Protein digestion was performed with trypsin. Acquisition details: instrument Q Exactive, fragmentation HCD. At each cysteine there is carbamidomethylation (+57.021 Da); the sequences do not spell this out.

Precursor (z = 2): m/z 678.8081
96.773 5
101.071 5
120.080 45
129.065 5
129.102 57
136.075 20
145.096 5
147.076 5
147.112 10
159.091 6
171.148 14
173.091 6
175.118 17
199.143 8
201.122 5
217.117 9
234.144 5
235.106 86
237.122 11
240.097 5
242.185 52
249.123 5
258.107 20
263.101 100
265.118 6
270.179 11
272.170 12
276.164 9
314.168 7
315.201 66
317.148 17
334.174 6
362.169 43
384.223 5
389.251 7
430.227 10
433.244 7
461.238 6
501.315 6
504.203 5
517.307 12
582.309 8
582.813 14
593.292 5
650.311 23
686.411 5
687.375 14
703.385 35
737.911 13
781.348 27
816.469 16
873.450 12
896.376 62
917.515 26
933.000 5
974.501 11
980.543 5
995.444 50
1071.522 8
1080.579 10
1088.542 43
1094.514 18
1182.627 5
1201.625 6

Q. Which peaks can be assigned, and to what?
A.
y1 147.112
y2 234.144
y5 593.292
y6 650.311
y7 781.348
y8 896.376
y9 995.444
y10 1094.514
b2 263.101
b3 362.169
b4 461.238
y1-H2O 129.102
y2-NH3 217.117
y3-NH3 314.168
y6-NH3²⁺ 317.148
a2 235.106
a3 334.174
a4 433.244
internal VV-CO 171.148
internal VV 199.143
immonium F 120.080

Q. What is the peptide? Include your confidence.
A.
1. N[Deamidated]FVVDMGFDPSK (98%)

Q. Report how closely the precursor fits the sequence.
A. The theoretical value, m/z 678.8107, yields a relative error of -3.8 ppm.

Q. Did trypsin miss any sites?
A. No.